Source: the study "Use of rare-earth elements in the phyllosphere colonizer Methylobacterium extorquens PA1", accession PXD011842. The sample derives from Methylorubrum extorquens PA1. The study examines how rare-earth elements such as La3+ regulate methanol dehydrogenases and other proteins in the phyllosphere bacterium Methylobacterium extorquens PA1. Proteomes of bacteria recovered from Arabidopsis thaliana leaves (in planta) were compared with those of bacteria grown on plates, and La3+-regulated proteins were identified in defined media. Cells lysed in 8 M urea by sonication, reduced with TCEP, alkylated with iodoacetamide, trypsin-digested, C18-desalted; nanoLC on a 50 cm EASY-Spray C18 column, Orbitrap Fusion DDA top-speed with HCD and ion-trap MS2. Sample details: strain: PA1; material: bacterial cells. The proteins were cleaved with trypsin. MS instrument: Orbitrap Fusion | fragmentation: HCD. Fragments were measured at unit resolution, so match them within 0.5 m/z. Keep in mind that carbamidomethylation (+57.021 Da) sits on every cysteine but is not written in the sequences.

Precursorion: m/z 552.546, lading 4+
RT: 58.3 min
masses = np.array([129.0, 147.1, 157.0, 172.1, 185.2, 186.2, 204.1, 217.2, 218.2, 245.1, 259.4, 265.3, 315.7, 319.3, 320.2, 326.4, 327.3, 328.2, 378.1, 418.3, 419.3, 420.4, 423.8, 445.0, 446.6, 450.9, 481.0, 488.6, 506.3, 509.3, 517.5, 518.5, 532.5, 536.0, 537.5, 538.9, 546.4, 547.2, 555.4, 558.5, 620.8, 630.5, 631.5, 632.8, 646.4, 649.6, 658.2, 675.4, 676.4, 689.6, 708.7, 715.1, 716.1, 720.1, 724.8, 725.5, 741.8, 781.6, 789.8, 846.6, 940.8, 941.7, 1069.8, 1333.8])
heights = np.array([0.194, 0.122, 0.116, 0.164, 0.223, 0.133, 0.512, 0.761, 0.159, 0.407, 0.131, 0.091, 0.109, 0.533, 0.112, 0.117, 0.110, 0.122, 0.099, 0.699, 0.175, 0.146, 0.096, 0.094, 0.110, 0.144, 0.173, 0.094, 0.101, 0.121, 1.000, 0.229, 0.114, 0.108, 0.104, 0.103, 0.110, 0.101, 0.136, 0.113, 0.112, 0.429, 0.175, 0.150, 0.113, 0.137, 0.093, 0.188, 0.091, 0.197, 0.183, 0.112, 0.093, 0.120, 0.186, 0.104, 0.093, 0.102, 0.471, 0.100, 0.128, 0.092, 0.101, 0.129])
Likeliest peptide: MLTYEKKPDSAIAEIVVDGK, 0.99
Modifications: none
Measured neutral mass: 2206.155 Da
Explained peaks:
y1: 147.1
y2: 204.1
y3: 319.3
y4: 418.3
y5: 517.5
y5^2+: 259.4
y6: 630.5
b2: 245.1
b4: 509.3
b11^2+: 632.8
b12^2+: 689.6
b14^2+: 789.8
b3-H2O: 328.2
a2: 217.2
y4 13C: 419.3
y5 13C: 518.5
y6 13C: 631.5